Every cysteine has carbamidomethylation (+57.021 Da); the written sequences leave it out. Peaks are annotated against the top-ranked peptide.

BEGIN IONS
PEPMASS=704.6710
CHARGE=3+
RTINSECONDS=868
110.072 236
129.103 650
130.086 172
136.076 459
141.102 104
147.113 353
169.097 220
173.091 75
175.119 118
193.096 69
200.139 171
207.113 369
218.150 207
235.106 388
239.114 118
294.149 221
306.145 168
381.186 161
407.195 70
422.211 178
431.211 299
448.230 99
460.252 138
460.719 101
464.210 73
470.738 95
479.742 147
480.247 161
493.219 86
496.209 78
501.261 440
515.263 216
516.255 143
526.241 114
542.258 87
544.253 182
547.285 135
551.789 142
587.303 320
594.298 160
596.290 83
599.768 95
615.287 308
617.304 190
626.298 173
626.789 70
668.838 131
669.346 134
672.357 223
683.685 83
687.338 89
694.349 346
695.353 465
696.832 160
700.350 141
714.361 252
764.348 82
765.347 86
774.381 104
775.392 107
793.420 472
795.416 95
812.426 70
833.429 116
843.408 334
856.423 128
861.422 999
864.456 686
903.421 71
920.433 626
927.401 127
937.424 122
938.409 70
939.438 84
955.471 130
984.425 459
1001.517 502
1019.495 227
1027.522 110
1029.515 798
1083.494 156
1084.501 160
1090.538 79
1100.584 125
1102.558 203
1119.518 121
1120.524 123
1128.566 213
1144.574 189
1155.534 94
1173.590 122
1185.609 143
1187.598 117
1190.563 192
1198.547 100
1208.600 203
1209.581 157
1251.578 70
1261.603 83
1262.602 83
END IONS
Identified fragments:
  147.113 y1
  294.149 y2
  431.211 y3
  617.304 y5
  764.348 y6
  927.401 y7
  464.210 y7^2
  984.425 y8
  1083.494 y9
  542.258 y9^2
  1251.578 y11
  626.298 y11^2
  939.438 y18^2
  235.106 b2
  448.230 b4
  774.381 b8
  861.422 b9
  479.742 b10^2
  1029.515 b11
  515.263 b11^2
  1128.566 b12
  1185.609 b13
  129.103 y1-18
  130.086 y1-17
  700.350 y6-64
  920.433 y8-64
  1019.495 y9-64
  1090.538 y10-64
  594.298 y11-64^2
  843.408 b9-18
  422.211 b9-18^2
  470.738 b10-18^2
  207.113 a2
  833.429 a9
  1001.517 a11
  1100.584 a12
  110.072 imm(H)
  136.076 imm(Y)
  480.247 b10^2 iso1
  1084.501 y9 iso1
Sequences that fit: {"YAGRPASASPAVGYM[+15.9949]SVHM[+15.9949]K": "confident"}
Mods: oxidation on M15 and oxidation on M19; Theoretical neutral mass: 2110.9928 Da; Error: -0.8 ppm; Matched intensity: 51%; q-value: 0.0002; Organism: Vibrio cholerae; Order not fixed by the main ion series: Y1-A2, G3-R4, P5-A8, S16-V17

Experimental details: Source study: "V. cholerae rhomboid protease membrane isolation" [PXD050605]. Species sampled: Vibrio cholerae O1 biovar El Tor str. N16961. Sample conditions: strain: N16961; material: membrane fraction; fraction: gel band 10. Enzyme: trypsin. Data acquired on Orbitrap Fusion Lumos.